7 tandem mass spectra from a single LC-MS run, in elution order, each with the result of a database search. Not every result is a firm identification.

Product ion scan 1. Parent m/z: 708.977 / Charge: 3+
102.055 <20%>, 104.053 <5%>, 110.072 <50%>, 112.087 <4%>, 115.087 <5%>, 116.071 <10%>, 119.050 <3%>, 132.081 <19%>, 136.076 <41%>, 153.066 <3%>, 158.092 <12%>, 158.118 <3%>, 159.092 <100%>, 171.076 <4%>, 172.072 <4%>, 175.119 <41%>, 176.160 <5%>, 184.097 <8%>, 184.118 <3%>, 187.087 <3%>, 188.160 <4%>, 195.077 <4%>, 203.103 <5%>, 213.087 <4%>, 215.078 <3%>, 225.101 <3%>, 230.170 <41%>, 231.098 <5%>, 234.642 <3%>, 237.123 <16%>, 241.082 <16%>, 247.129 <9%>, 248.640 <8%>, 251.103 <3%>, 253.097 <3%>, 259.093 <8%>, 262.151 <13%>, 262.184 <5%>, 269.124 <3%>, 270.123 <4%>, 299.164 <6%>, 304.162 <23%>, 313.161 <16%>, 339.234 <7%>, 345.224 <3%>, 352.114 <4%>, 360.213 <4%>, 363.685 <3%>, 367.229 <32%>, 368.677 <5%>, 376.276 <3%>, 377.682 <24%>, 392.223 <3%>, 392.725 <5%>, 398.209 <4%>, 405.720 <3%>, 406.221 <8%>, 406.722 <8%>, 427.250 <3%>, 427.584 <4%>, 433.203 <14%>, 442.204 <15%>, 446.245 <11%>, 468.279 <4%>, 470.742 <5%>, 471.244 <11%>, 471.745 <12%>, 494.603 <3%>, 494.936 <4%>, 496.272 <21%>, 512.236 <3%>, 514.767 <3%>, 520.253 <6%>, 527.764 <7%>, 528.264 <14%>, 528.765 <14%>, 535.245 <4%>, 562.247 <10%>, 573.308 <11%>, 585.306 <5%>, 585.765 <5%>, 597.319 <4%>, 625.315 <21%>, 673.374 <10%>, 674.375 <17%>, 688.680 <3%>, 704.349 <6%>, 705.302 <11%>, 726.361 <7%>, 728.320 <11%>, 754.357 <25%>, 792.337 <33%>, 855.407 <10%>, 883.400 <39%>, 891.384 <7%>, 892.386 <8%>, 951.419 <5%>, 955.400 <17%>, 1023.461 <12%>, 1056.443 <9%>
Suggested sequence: [TMT6plex]-HEEEEWTYSE[Methyl]EEER
Probability: 0.85
Not ruled out: none found
Modifications: a TMT 6/10/11-plex tag on the N-terminus and methylation on E10
Theoretical neutral mass: 2123.9123 Da
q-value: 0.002
Explained peaks: 159.09: immonium W, 110.07: immonium H, 230.17: tag ion, 136.08: immonium Y, 175.12: y1, 883.40: b5, 792.34: y6, 367.23: b1, 754.36: b4, 377.68: b4²⁺, 304.16: y2, 496.27: b2, 625.32: b3, 102.06: immonium E, 955.40: y7, 241.08: internal EE-H2O, 313.16: b3²⁺, 442.20: b5²⁺, 433.20: y3, 158.09: y1-NH3, 705.30: y5, 855.41: a5, 562.25: y4, 1056.44: y8, 259.09: internal EE, 248.64: b2²⁺, 339.23: a1, 726.36: a4, 231.10: internal SE[Methyl], 585.77: b7²⁺, 203.10: internal SE[Methyl]-CO, 368.68: b4-H2O²⁺, 535.25: b6²⁺, 597.32: a3, 112.09: immonium R-NH3, 468.28: a2, 213.09: internal SE[Methyl]-H2O, 251.10: internal YS, 184.12: b1²⁺

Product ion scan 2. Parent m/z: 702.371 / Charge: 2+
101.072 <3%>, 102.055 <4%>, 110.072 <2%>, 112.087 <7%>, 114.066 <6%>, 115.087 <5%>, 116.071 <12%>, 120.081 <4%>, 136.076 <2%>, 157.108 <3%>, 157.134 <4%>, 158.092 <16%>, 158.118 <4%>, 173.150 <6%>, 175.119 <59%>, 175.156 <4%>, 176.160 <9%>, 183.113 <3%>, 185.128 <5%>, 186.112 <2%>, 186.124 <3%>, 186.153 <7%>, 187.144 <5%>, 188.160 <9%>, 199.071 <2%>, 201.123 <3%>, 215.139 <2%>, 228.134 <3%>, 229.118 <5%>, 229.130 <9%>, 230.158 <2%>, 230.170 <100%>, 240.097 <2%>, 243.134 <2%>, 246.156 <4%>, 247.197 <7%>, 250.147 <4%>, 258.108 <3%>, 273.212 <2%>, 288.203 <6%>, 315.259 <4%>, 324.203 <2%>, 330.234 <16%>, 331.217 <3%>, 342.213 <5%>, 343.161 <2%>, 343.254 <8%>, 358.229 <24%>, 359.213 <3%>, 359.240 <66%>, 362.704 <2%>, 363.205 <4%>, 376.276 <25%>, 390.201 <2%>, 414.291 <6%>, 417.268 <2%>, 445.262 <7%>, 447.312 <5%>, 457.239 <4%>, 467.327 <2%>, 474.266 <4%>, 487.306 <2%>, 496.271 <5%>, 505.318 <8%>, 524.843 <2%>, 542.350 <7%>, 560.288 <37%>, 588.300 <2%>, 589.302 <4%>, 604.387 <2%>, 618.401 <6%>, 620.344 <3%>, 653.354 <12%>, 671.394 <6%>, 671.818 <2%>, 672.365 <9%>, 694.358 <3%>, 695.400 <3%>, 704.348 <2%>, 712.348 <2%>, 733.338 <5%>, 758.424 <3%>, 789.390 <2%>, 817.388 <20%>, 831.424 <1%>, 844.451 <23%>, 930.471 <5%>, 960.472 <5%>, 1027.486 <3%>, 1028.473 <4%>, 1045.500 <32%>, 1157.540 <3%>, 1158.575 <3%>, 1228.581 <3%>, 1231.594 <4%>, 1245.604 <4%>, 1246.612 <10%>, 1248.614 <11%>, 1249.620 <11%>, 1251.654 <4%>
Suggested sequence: [TMT6plex]-QSDE[Methyl]NLDLAR
Probability: 0.90
Not ruled out: none found
Modifications: a TMT 6/10/11-plex tag on the N-terminus and methylation on E4
Theoretical neutral mass: 1402.7255 Da
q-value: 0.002
Explained peaks: 230.17: tag ion, 359.24: y3, 175.12: y1, 560.29: b3, 1045.50: b7, 358.23: b1, 844.45: y7, 817.39: b5, 330.23: a1, 158.09: y1-NH3, 229.13: y2-NH3, 112.09: immonium R-NH3, 445.26: b2, 930.47: b6, 229.12: internal LD, 342.21: y3-NH3, 185.13: internal LA, 474.27: y4, 157.13: internal LA-CO, 246.16: y2, 457.24: y4-NH3, 1028.47: b7-NH3, 1158.58: b8, 157.11: y1-H2O, 258.11: internal E[Methyl]N, 228.13: internal NL, 1027.49: b7-H2O, 201.12: internal LD-CO, 101.07: immonium Q, 417.27: a2, 240.10: internal E[Methyl]N-H2O, 343.16: internal NLD, 789.39: a5

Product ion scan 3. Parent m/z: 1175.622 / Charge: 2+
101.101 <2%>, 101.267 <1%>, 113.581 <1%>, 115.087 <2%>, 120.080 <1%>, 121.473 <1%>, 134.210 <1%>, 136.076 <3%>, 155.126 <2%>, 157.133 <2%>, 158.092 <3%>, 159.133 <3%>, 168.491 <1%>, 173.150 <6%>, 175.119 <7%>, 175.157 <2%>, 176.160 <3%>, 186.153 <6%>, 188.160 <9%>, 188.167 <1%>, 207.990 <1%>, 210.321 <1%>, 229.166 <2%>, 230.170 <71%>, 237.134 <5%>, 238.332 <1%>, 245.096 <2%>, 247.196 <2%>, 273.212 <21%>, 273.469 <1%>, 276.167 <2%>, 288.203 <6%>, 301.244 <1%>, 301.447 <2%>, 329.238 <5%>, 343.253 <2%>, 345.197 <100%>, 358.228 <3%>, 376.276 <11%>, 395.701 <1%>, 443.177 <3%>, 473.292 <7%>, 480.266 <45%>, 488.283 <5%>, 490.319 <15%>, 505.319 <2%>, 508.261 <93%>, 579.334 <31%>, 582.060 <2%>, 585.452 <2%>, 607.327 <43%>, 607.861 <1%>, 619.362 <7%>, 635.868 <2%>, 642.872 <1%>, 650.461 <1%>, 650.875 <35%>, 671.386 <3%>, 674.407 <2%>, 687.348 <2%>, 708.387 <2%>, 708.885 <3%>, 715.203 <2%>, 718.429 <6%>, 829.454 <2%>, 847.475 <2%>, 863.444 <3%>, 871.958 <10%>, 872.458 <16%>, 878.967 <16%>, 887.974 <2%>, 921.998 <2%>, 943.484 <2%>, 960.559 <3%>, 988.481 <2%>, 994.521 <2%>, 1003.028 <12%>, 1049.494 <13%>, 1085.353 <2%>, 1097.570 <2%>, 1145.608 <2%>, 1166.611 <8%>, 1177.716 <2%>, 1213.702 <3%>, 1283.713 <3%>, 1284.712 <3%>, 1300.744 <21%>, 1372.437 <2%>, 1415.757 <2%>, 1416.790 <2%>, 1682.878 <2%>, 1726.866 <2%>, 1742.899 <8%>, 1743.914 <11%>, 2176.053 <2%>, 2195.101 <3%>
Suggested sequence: [TMT6plex]-DYVPTEDSPRLEVENK[TMT6plex] picked at isotope +1
Probability: 0.99
Not ruled out: none found
Modifications: a TMT 6/10/11-plex tag on the N-terminus and a TMT 6/10/11-plex tag on K16
Theoretical neutral mass: 2348.2266 Da
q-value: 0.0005
Explained peaks: 345.20: b1, 508.26: b2, 230.17: tag ion, 480.27: a2, 607.33: b3, 650.88: y9²⁺, 579.33: a3, 1300.74: y9, 872.46: y13²⁺ M+1, 490.32: y2, 1049.49: b7, 1003.03: y15²⁺, 376.28: y1, 1743.91: y13 M+1, 871.96: y13²⁺, 1742.90: y13, 1166.61: parent-NH3²⁺, 473.29: y2-NH3, 619.36: y3, 718.43: y4, 708.89: y10²⁺ M+1, 443.18: internal PTED, 136.08: immonium Y, 1284.71: y9-NH3 M+1, 863.44: y13-NH3²⁺, 1283.71: y9-NH3, 960.56: y6, 1213.70: y8, 1415.76: y10, 847.48: y5, 994.52: y15-NH3²⁺, 829.45: y5-H2O, 708.39: y10²⁺

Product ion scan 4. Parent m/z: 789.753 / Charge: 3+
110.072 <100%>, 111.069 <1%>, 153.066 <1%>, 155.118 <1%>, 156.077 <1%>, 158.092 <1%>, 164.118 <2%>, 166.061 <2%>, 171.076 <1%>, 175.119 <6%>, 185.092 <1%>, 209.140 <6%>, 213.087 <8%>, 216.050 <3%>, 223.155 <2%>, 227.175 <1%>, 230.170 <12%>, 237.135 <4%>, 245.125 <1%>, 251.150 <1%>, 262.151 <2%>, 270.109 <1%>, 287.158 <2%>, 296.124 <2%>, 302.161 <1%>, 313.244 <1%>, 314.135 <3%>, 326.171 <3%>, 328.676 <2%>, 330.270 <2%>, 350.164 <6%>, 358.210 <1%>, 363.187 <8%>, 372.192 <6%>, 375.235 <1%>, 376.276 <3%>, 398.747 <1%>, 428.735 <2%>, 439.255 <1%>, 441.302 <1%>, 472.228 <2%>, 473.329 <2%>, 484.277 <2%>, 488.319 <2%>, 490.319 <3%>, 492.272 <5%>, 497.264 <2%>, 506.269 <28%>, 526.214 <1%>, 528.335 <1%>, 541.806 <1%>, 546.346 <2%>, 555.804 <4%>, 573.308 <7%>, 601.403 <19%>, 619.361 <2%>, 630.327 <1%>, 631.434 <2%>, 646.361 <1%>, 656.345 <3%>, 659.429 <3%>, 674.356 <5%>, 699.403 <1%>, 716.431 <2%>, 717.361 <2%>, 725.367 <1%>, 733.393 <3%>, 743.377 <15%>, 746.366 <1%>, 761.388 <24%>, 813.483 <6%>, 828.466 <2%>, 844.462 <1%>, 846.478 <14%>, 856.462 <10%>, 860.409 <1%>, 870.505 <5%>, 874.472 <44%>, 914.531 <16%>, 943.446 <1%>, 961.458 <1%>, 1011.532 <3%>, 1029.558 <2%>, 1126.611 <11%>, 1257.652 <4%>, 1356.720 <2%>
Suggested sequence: [TMT6plex]-DK[Succinyl]TSIHVMPDTPDILLSR
Probability: 0.90
Not ruled out: none found
Modifications: a TMT 6/10/11-plex tag on the N-terminus and succinylation on K2
Theoretical neutral mass: 2366.2355 Da
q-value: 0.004
Explained peaks: 110.07: immonium H, 874.47: b5, 506.27: b6²⁺, 761.39: b4, 601.40: y5, 914.53: y8, 743.38: b4-H2O, 846.48: a5, 230.17: tag ion, 1126.61: y10, 856.46: b5-H2O, 213.09: internal PD, 573.31: b2, 209.14: internal HV-CO, 372.19: b4-H2O²⁺, 175.12: y1, 813.48: y7, 674.36: b3, 1257.65: y11, 237.14: internal HV, 555.80: b7²⁺, 314.14: internal PDT, 733.39: a4, 656.35: b3-H2O, 1011.53: b6, 326.17: internal PDI, 488.32: y4, 328.68: b3-H2O²⁺, 1029.56: y9, 428.74: b5-H2O²⁺, 262.15: y2, 497.26: b6-H2O²⁺, 223.16: internal IH-CO, 287.16: b2²⁺, 296.12: internal PDT-H2O, 1356.72: y12, 716.43: y6, 245.13: y2-NH3, 251.15: internal IH, 185.09: internal PD-CO, 158.09: y1-NH3, 358.21: y3-NH3, 227.18: internal IL, 375.24: y3, 526.21: internal PDTPD, 439.26: internal PDIL, 699.40: y6-NH3, 646.36: a3

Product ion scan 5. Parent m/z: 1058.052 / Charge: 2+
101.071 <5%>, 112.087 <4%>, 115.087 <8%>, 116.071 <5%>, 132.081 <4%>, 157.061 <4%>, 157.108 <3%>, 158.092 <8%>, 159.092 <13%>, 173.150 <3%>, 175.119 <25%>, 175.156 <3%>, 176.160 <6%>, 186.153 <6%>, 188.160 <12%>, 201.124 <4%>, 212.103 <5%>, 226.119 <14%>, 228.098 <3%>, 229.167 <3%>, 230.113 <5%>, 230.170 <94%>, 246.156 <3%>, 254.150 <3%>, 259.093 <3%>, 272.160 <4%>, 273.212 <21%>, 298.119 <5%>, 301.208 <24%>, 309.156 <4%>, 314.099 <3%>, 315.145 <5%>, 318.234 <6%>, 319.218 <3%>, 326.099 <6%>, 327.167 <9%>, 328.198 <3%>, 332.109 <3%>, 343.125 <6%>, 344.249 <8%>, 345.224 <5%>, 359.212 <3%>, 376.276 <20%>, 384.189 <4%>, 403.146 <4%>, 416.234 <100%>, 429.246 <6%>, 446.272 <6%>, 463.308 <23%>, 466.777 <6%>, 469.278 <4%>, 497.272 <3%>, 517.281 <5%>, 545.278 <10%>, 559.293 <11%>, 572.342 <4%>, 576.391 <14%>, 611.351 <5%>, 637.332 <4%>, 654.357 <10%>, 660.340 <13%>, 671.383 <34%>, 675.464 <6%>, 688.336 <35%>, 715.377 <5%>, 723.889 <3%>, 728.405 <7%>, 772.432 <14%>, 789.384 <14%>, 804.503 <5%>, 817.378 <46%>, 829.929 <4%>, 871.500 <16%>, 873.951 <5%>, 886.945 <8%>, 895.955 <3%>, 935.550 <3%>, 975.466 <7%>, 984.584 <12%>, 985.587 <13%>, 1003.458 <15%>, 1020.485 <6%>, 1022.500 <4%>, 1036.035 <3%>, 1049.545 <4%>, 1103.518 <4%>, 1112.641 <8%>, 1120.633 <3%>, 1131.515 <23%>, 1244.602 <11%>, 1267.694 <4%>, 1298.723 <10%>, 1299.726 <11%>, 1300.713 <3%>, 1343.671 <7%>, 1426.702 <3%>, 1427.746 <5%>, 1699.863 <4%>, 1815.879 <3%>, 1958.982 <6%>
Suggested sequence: [TMT6plex]-ADE[Methyl]EEWQIVTPQTGLR
Probability: 0.45
Not ruled out: [TMT6plex]-ADEE[Methyl]EWQIVTPQTGLR (confidence 0.45)
The doubt is over which residue is modified.
Explained peaks, taking the likeliest candidate: 416.23: b2, 230.17: tag ion, 817.38: b5, 688.34: b4, 671.38: y6, 175.12: y1, 301.21: b1, 1131.52: b7, 273.21: a1, 871.50: y8, 1003.46: b6, 772.43: y7, 789.38: a5, 226.12: internal PQ, 159.09: immonium W, 660.34: a4, 985.59: y9 M+1, 984.58: y9, 559.29: b3, 1299.73: y11 M+1, 1244.60: b8, 1298.72: y11, 654.36: y6-NH3, 327.17: internal TPQ, 158.09: y1-NH3, 1112.64: y10, 975.47: a6, 1343.67: b9, 446.27: y4, 429.25: y4-NH3, 212.10: internal QT-H2O, 345.22: y3, 230.11: internal QT, 315.15: internal WQ, 101.07: immonium Q, 112.09: immonium R-NH3, 384.19: internal PQTG, 309.16: internal TPQ-H2O, 1049.55: parent-NH3²⁺, 272.16: internal TGL, 201.12: internal VT, 1103.52: a7, 1699.86: y14, 1426.70: b10-H2O, 254.15: internal TGL-H2O, 328.20: y3-NH3, 259.09: internal DE[Methyl], 157.11: y1-H2O, 497.27: internal PQTGL

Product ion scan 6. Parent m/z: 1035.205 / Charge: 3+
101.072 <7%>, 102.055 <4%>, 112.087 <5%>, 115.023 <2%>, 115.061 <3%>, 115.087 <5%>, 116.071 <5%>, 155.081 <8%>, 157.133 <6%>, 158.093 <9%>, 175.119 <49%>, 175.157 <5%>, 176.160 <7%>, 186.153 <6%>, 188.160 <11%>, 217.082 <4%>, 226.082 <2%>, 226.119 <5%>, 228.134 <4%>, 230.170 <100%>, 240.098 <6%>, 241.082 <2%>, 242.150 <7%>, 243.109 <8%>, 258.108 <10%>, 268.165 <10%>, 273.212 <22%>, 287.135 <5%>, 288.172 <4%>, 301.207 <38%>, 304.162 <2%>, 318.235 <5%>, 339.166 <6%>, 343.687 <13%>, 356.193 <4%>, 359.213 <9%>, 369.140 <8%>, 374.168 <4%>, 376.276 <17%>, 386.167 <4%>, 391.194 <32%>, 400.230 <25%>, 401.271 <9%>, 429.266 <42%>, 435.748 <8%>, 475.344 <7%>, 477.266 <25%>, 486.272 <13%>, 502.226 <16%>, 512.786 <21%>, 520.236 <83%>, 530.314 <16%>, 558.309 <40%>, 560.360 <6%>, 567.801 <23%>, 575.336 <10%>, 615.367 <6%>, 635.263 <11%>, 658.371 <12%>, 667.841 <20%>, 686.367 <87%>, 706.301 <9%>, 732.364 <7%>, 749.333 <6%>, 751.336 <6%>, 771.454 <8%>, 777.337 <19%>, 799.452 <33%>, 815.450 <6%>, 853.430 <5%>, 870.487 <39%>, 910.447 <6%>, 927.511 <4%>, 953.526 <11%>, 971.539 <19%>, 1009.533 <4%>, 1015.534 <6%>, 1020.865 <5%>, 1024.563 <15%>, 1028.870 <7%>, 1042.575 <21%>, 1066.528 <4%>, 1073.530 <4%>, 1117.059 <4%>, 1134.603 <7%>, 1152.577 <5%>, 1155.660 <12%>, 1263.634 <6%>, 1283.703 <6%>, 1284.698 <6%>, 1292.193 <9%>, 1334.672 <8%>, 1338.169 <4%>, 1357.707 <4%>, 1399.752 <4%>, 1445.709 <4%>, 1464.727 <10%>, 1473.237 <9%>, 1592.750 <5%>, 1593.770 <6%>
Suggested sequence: [TMT6plex]-AQEQLATALQNLEEAEK[TMT6plex]AADESER picked at isotope +1
Probability: 0.99
Not ruled out: none found
Modifications: a TMT 6/10/11-plex tag on the N-terminus and a TMT 6/10/11-plex tag on K17
Theoretical neutral mass: 3101.5882 Da
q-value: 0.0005
Explained peaks: 230.17: tag ion, 686.37: b4, 520.24: y4, 175.12: y1, 429.27: b2, 558.31: b3, 870.49: b6, 301.21: b1, 799.45: b5, 391.19: y3, 567.80: y8²⁺, 273.21: a1, 1042.58: b8, 667.84: y10²⁺, 971.54: b7, 777.34: y7, 502.23: y4-H2O, 530.31: a3, 1024.56: b8-H2O, 658.37: a4, 1155.66: b9, 953.53: b7-H2O, 635.26: y5, 258.11: internal QE, 158.09: y1-NH3, 1292.19: b20²⁺, 706.30: y6, 401.27: a2, 243.11: internal QN, 1334.67: y10, 771.45: a5, 101.07: immonium Q, 1028.87: parent-H2O³⁺, 242.15: internal QL, 1134.60: y8, 732.36: y11²⁺, 615.37: internal K[TMT6plex]AAD, 1263.63: y9, 910.45: y14²⁺, 240.10: internal QE-H2O, 1152.58: y19²⁺, 112.09: immonium R-NH3, 287.14: y2-NH3, 853.43: y13²⁺, 1592.75: y12, 374.17: y3-NH3, 356.19: internal LQN, 228.13: internal NL, 1445.71: y11-H2O, 217.08: internal ES, 1117.06: y18²⁺, 102.06: immonium E, 386.17: internal QEQ, 1066.53: y17²⁺, 304.16: y2

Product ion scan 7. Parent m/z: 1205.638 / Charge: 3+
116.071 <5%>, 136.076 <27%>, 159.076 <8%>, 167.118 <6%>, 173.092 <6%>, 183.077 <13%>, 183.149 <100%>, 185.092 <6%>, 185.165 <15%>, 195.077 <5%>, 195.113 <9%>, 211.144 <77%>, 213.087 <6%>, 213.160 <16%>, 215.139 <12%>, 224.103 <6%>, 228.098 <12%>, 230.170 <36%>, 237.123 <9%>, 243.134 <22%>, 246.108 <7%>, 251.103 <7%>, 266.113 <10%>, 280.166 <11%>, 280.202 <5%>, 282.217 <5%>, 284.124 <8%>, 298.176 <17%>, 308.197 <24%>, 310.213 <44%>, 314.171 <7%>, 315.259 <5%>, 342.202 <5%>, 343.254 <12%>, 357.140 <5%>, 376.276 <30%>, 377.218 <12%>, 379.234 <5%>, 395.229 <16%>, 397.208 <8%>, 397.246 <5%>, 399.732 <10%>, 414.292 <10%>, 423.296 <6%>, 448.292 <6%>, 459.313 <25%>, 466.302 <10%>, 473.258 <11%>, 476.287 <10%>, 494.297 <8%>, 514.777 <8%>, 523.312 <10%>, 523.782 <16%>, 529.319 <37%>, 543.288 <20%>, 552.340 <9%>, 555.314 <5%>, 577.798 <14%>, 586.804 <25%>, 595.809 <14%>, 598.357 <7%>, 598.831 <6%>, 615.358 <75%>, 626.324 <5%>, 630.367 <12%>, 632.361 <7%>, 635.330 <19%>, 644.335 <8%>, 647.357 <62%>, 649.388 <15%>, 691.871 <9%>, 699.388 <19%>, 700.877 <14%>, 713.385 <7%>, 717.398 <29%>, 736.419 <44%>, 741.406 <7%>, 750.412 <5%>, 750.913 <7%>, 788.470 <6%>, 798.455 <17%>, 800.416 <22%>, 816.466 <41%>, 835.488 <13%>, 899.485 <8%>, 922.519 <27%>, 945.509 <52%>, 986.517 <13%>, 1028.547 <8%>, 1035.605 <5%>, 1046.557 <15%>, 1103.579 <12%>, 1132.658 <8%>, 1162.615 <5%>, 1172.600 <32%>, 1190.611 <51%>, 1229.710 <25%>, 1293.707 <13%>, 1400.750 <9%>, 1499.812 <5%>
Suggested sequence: [TMT6plex]-LADTSVETGSPIVLEATYSGTPPISVSW[Trp->Kynurenin]M[Oxidation]K[TMT6plex]
Probability: 0.90
Not ruled out: none found
Modifications: a TMT 6/10/11-plex tag on the N-terminus, oxidation to kynurenine on W28, oxidation on M29 and a TMT 6/10/11-plex tag on K30
Theoretical neutral mass: 3613.8843 Da
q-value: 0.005
Explained peaks: 615.36: y9-CH4SO²⁺, 647.36: y9²⁺, 945.51: b7, 1190.61: b10, 736.42: y4-CH4SO, 310.21: internal PIV, 816.47: b6, 529.32: b3, 230.17: tag ion, 1172.60: b10-H2O, 376.28: y1, 717.40: b5, 922.52: y6-CH4SO, 136.08: immonium Y, 459.31: y2-CH4SO, 1229.71: y9-CH4SO, 308.20: internal PPI, 800.42: y4, 699.39: b5-H2O, 298.18: internal SPI, 798.46: b6-H2O, 395.23: internal PPIS, 649.39: y3-CH4SO, 1046.56: b8, 986.52: y6, 1293.71: y9, 835.49: y5-CH4SO, 630.37: b4, 228.10: internal TGS-H2O, 343.25: b1, 1103.58: b9, 280.17: internal SPI-H2O, 414.29: b2, 523.31: y2, 552.34: internal PIVLE, 1400.75: b12, 1132.66: y8-CH4SO, 1028.55: b8-H2O, 494.30: internal PPISV, 899.49: y5, 713.39: y3, 246.11: internal TGS, 314.17: internal LEA, 423.30: internal PIVL, 598.83: y8²⁺, 788.47: a6, 315.26: a1, 342.20: internal VLE, 1035.61: y7-CH4SO, 1499.81: b13, 397.25: internal SPIV, 1162.62: a10

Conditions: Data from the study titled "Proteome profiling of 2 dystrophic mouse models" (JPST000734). The material is from Mus musculus. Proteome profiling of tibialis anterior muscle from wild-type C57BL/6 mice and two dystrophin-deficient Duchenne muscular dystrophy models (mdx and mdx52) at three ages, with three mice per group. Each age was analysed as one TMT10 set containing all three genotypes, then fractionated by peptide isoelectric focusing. The sample: strain: C57BL/6 background; material: tibialis anterior muscle; health: mixed: healthy and Duchenne muscular dystrophy models; time: 16 weeks of age; multiplexed genotypes: wild type, mdx, mdx52 (3 mice each); fraction: IEF fraction 23. Digestion protease: trypsin. Data were collected with HCD fragmentation on Q Exactive.